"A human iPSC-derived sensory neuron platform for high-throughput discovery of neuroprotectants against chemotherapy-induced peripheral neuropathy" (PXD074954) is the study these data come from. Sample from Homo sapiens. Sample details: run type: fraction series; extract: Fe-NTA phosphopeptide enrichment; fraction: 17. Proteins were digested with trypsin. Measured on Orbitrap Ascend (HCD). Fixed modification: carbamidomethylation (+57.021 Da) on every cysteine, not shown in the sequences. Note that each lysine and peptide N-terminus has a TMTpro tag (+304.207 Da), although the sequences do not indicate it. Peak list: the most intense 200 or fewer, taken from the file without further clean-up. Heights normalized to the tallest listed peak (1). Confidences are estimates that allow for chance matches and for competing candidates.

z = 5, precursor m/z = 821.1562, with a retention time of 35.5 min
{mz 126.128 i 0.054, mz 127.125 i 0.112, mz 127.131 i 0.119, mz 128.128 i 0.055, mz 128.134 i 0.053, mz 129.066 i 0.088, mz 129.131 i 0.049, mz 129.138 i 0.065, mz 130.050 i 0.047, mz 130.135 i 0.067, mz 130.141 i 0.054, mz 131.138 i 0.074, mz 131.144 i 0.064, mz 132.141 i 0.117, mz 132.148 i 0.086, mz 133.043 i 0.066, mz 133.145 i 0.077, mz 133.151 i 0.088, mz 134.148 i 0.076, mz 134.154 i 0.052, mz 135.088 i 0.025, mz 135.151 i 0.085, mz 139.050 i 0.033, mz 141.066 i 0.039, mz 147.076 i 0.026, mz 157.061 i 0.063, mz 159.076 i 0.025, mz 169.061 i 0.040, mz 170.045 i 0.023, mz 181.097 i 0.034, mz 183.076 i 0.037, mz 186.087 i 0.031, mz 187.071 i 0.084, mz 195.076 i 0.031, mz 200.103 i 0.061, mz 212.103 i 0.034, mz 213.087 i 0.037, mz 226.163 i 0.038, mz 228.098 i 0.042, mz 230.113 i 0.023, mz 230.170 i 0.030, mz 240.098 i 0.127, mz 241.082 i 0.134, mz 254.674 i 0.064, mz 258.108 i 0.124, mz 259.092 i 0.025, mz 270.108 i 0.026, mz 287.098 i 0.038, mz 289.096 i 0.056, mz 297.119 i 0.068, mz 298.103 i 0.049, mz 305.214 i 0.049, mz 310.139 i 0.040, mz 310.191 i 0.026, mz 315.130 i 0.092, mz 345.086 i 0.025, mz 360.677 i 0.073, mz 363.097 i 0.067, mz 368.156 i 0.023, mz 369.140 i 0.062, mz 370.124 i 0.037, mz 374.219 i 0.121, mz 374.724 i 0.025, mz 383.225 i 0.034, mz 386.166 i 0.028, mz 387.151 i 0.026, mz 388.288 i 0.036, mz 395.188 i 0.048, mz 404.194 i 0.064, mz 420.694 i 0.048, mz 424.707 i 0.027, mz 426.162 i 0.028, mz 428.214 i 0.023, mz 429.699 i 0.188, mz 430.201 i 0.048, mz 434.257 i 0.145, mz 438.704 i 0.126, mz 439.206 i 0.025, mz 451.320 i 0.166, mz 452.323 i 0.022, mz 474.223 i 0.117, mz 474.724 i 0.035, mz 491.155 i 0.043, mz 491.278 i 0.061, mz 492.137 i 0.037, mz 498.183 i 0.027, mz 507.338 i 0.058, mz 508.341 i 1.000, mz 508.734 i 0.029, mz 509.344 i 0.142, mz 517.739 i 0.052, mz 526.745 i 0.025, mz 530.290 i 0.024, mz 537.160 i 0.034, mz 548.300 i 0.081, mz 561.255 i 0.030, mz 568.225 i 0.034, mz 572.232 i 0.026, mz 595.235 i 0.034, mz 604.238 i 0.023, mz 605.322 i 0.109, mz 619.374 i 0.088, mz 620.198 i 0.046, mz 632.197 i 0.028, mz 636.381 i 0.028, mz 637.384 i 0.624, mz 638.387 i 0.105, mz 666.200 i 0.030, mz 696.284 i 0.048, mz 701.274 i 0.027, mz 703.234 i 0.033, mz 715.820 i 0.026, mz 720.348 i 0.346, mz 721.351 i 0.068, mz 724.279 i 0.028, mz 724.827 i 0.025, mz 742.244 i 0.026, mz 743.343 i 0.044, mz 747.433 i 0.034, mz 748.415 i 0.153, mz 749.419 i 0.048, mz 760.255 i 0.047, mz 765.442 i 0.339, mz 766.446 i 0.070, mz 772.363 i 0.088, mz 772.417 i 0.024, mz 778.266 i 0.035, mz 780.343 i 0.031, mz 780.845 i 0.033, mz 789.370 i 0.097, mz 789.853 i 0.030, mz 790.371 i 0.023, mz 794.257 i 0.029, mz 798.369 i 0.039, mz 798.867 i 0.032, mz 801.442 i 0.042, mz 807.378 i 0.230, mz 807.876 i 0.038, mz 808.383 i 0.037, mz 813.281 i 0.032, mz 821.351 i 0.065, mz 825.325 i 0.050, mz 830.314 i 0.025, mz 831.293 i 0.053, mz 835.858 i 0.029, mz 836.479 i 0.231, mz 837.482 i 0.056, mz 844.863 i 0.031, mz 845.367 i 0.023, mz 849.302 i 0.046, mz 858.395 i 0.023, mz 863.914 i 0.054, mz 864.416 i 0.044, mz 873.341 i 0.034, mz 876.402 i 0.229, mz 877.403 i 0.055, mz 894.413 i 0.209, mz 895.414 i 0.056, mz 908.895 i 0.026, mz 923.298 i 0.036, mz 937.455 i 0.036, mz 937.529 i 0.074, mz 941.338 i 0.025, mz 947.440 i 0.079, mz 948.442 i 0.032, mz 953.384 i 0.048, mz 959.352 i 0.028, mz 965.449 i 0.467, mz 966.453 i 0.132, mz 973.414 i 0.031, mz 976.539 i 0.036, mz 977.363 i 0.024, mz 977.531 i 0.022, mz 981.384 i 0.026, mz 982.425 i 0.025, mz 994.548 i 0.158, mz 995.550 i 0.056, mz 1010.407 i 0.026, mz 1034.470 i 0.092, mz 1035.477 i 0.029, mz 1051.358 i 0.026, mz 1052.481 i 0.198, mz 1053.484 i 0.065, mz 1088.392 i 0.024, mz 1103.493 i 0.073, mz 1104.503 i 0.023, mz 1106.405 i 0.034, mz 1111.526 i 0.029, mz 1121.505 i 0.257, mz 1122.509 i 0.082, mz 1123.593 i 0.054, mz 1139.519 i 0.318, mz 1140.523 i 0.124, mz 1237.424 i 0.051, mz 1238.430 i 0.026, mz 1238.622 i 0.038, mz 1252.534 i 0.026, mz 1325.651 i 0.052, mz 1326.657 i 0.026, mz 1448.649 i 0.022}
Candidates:
#1 EGGGDSSASS(+79.97)PTEEEQEQGEIGACSDEGTAQEGK 0.55
#2 EGGGDSSASSPT(+79.97)EEEQEQGEIGACSDEGTAQEGK 0.40
Organism: Homo sapiens
Observed mass: 4100.745 Da
Assigned peaks, assuming the first:
126.128	reporter
127.125	reporter
127.131	reporter
128.128	reporter
128.134	reporter
129.066	internal GA
129.131	reporter
129.138	reporter
130.135	reporter
130.141	reporter
131.138	reporter
131.144	reporter
132.141	reporter
132.148	reporter
133.043	imm. C(cam)
133.145	reporter
133.151	reporter
134.148	reporter
134.154	reporter
135.151	reporter
141.066	internal SA-H2O
159.076	internal SA
169.061	internal GE-H2O
186.087	internal QG
187.071	internal GE
200.103	internal AQ
212.103	internal GTA-H2O
226.163	y1++
230.113	internal GTA
240.098	internal EQ-H2O
241.082	internal EE-H2O
254.674	y2++
258.108	internal EQ
259.092	internal EE
287.098	internal GGGD
289.096	internal GAC
297.119	internal EQG-H2O
305.214	whole tag
310.191	y3-H2O++
315.130	internal EQG
345.086	internal CSD-H2O
363.097	internal CSD
368.156	internal QEQ-H2O
369.140	internal EEQ-H2O
374.219	y4-H2O++
374.724	y4-H2O++ iso1
383.225	y4++
386.166	internal QEQ
387.151	internal EEQ
428.214	internal QGEI
434.257	b1
451.320	y1
452.323	y1 iso1
491.278	b2
492.137	internal CSDE
508.341	y2
509.344	y2 iso1
530.290	b3-H2O
548.300	b3
605.322	b4
619.374	y3-H2O
637.384	y3
638.387	y3 iso1
720.348	b5
721.351	b5 iso1
743.343	y11++
747.433	y4-H2O
748.415	y4-NH3
749.419	y4-NH3 iso1
765.442	y4
766.446	y4 iso1
789.370	b6-H2O
790.371	b6-H2O iso1
798.369	y13-H2O++
798.867	y13-H2O++ iso1
807.378	b6
808.383	b6 iso1
836.479	y5
837.482	y5 iso1
863.914	y14++
864.416	y14++ iso1
876.402	b7-H2O
877.403	b7-H2O iso1
894.413	b7
895.414	b7 iso1
937.455	a8
937.529	y6
947.440	b8-H2O
948.442	b8-H2O iso1
965.449	b8
966.453	b8 iso1
976.539	y7-H2O
994.548	y7
995.550	y7 iso1
1034.470	b9-H2O
1035.477	b9-H2O iso1
1052.481	b9
1053.484	b9 iso1
1121.505	b10-H3PO4
1122.509	b10-H3PO4 iso1
1123.593	y8
1238.622	y9
1325.651	y10
1326.657	y10 iso1
1448.649	b13-H3PO4